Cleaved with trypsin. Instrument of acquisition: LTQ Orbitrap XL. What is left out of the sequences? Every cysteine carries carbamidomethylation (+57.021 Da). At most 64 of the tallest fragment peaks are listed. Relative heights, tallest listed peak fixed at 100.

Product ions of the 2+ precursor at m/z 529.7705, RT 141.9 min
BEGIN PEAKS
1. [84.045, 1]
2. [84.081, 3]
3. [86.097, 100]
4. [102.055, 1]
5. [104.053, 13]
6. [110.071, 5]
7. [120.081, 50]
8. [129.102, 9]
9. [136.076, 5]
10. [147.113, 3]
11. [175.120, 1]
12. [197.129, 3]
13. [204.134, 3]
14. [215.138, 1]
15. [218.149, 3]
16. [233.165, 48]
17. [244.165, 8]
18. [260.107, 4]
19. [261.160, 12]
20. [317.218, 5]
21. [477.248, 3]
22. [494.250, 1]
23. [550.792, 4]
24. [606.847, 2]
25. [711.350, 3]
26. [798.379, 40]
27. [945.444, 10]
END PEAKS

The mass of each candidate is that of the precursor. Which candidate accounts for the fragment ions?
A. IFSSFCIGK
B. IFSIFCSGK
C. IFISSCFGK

Choice A, IFSSFCIGK. b and y ions matched to peaks: 8 for A, 6 for B and 5 for C.

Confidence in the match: 99%
Annotation: 147.113 (y1), 204.134 (y2), 317.218 (y3), 477.248 (y4), 711.350 (y6), 798.379 (y7), 945.444 (y8), 261.160 (b2), 129.102 (y1-H2O), 233.165 (a2), 84.081 (imm. K-NH3), 86.097 (imm. L/I), 120.081 (imm. F)